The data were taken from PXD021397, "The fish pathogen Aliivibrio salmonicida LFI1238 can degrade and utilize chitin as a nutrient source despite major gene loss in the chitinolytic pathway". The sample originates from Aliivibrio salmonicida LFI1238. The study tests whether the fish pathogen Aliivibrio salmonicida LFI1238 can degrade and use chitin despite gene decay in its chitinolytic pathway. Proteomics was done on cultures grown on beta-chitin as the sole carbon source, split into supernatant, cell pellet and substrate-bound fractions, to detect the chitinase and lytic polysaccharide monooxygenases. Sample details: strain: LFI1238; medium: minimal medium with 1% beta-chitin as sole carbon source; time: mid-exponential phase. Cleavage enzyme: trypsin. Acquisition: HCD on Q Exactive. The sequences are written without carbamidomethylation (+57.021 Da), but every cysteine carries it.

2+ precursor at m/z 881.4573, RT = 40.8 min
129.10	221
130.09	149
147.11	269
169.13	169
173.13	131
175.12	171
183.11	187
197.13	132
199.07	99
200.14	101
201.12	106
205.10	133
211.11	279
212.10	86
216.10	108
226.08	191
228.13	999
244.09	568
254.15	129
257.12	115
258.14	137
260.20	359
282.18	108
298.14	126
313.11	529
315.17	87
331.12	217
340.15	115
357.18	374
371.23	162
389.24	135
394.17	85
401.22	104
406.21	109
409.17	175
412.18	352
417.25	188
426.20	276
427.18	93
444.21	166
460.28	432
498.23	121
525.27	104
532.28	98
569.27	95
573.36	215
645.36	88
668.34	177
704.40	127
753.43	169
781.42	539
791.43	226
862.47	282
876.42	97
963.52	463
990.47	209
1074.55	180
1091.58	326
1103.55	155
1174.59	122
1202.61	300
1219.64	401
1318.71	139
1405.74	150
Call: INESVQQTASMIAELK (very strong, 99%)
Molecular formula: C74H128N20O27S | Calculated mass: 1760.8978 Da | Precursor mass error: +1.2 ppm | Explained intensity: 66% | Bond coverage: 14 of 15 | Residues the ladder does not order: I1-N2
Annotated peaks:
y1 +K: 147.11
y2 +L: 260.20
y3 +E: 389.24
y4 +A: 460.28
y5 +I: 573.36
y6 +M: 704.40
y7 +S: 791.43
y8 +A: 862.47
y9 +T: 963.52
y10 +Q: 1091.58
y11 +Q: 1219.64
y12 +V: 1318.71
y13 +S: 1405.74
b2 +IN: 228.13
b3 +E: 357.18
b4 +S: 444.21
y1-H2O: 129.10
y1-NH3: 130.09
y3-H2O: 371.23
y10-NH3: 1074.55
y11-NH3: 1202.61
b2-NH3: 211.11
b3-NH3: 340.15
b4-H2O: 426.20
b4-NH3: 427.18
b5-H2O: 525.27
a2: 200.14
int. NE-CO: 216.10
int. NE-H2O: 226.08
int. NE: 244.09
int. QQ: 257.12
int. NES-H2O: 313.11
int. SVQ: 315.17
int. NES: 331.12